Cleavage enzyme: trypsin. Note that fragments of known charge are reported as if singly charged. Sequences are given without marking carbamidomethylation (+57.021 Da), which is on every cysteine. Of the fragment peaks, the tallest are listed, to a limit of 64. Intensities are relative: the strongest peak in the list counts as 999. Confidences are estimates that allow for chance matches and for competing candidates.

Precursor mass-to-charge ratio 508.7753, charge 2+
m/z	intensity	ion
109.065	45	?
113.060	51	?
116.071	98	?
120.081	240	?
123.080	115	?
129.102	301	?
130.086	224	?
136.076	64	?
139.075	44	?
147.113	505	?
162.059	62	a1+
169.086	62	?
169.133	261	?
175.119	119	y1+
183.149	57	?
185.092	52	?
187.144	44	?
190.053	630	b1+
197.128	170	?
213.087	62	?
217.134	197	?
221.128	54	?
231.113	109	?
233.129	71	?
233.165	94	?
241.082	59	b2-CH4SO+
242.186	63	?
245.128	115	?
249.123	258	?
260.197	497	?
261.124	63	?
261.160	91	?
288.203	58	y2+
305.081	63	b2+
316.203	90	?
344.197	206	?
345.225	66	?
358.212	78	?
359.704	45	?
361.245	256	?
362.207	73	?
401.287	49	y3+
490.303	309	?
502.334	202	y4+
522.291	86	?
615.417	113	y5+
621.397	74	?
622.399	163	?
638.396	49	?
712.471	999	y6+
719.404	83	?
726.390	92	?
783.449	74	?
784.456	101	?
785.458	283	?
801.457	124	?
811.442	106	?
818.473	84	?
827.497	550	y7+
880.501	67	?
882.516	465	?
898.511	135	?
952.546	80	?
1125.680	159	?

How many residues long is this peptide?
8 amino acid residues.

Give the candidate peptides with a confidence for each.
  [+42.0106]-M[+15.9949]DPLTLLR [confident, 99%]

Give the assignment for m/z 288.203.
For m/z 288.203, the assignment is y2+: the last 2 residues (LR), charge 1+.

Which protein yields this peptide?
Parafibromin (LOC104238688, A0A1U7XH93, Nicotiana sylvestris), residues 1 to 8 (shared; other genes: 2).